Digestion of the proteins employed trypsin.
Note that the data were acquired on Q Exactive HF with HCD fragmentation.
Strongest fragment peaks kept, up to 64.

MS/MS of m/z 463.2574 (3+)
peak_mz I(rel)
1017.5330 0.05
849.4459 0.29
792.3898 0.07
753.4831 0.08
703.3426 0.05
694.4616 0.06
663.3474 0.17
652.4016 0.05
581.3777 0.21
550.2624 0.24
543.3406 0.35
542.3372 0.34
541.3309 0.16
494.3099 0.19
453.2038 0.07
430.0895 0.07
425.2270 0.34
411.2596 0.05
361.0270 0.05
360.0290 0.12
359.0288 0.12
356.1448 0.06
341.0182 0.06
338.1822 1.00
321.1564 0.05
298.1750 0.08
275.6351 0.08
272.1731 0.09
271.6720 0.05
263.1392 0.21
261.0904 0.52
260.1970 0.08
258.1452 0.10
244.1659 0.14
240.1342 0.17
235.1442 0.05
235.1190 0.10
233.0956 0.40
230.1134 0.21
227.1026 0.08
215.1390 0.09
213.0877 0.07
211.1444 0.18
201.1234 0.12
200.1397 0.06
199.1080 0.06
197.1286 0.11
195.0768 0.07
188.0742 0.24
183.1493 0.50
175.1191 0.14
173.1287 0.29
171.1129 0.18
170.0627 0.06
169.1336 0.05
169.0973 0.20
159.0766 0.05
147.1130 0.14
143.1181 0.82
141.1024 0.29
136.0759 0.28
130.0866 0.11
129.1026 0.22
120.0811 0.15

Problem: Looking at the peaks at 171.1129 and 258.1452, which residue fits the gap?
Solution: The gap amounts to 87.0323; the matching residue is serine (S) at residue mass 87.0320.

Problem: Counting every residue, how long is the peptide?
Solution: Number of residues: 13.

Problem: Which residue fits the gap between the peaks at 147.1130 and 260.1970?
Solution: Observed 113.0840, residue mass 113.0841, matched to leucine or isoleucine (L/I).

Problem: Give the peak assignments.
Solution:
147.1130,y1
260.1970,y2
494.3099,y4
849.4459,y7
425.2270,y7++
1017.5330,y9
171.1129,b2
258.1452,b3
129.1026,y1-H2O
130.0866,y1-NH3
240.1342,b3-H2O
143.1181,a2
298.1750,internal SIP
356.1448,internal PEE
703.3426,internal PEEPHL

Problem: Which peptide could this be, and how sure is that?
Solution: AVSIPAPEEPHLK
Confidence: high, 99%

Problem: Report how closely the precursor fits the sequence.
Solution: m/z calculated: 463.2575. Resulting error: -0.2 ppm.